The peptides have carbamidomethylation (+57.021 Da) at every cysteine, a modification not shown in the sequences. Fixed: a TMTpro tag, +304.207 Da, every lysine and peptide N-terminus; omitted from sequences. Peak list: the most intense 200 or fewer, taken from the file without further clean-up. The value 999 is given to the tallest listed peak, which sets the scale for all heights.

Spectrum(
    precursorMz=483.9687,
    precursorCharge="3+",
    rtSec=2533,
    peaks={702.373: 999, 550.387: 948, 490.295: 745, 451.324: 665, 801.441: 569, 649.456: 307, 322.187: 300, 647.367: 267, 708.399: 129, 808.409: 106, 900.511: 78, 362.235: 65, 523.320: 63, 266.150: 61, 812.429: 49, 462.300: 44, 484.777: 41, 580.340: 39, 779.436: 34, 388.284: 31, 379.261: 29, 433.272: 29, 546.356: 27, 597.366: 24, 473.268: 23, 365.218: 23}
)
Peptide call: GQPDVVVK
P(correct): 99%
Formula: C53[13C]14H114N12[15N]4O18
Calculated monoisotopic mass: 1448.8848 Da
Error: -0.4 ppm
Intensity explained: 78%
Protein: Acetyl-CoA acetyltransferase, mitochondrial (ACAT1, P24752)
Taxon: Homo sapiens
Measured neutral mass: 1448.884 Da
Order taken from the database: P3-D4
Fragment annotation: 362.235 [b1], 451.324 [y1], 462.300 [a2], 473.268 [b2-NH3], 490.295 [b2], 550.387 [y2], 649.456 [y3], 702.373 [b4], 801.441 [b5], 900.511 [b6]

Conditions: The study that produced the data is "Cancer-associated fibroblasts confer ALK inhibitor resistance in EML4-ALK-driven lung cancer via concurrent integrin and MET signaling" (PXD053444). The biological source of the sample is Homo sapiens. Enzymatic digestion was performed using trypsin. The instrument used was Q Exactive.